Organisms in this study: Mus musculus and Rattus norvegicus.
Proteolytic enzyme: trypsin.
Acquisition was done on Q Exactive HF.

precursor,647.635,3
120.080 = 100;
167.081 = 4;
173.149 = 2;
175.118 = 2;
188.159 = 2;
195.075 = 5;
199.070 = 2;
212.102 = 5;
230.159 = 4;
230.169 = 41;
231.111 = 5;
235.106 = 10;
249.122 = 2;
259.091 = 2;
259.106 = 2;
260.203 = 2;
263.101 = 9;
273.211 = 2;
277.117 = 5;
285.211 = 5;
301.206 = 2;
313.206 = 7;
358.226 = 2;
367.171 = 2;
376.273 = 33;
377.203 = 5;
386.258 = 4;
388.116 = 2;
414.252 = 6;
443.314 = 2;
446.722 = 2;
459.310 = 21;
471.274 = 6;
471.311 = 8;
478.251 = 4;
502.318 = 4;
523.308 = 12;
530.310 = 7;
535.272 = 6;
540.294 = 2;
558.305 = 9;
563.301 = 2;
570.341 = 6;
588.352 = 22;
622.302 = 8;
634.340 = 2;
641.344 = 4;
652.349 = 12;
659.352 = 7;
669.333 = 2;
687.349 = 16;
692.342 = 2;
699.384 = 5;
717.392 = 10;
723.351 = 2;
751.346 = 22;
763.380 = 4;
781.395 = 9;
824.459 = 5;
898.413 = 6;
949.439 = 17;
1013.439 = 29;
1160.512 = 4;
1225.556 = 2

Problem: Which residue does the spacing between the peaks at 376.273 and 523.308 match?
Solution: The distance between the peaks is 147.035, which fits the residue mass of methionine (M) with oxidation, 147.035.

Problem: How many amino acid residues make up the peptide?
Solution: It contains 12 residues.

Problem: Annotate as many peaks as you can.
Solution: y1 +K[+229.1629] at 376.273, y2 +M[+15.9949] at 523.308, y3 +E at 652.349, y4 +E at 781.395, b1 +[+229.1629]-M[+15.9949] at 377.203, b2 +T at 478.251, b3 +G at 535.272, b4 +S at 622.302, b5 +E at 751.346, b6 +F at 898.413, b7 +D at 1013.439, b8 +F at 1160.512, y2-CH4SO at 459.310, y3-CH4SO at 588.352, y3-H2O at 634.340, y4-CH4SO at 717.392, y4-H2O at 763.380, b2-CH4SO at 414.252, b3-CH4SO at 471.274, b4-CH4SO at 558.305, b5-CH4SO at 687.349, b7-CH4SO at 949.439, b9-CH4SO at 1225.556, a5 at 723.351, internal FD-CO at 235.106, internal EF-CO at 249.122, internal EE at 259.091, internal EF-H2O at 259.106, internal FD at 263.101, internal EF at 277.117, imm(F) at 120.080, cleaved tag at 230.169

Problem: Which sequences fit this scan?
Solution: [+229.1629]-M[+15.9949]TGSEFDFEEM[+15.9949]K[+229.1629]
Confidence in the match: 99%

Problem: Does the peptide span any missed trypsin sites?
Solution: Zero missed sites.

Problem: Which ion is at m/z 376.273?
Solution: The peak at m/z 376.273 is the ion y1, which here means the last residue (K), charge 1+.

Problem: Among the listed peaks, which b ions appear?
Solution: b1, b2, b3, b4, b5, b6, b7 and b8.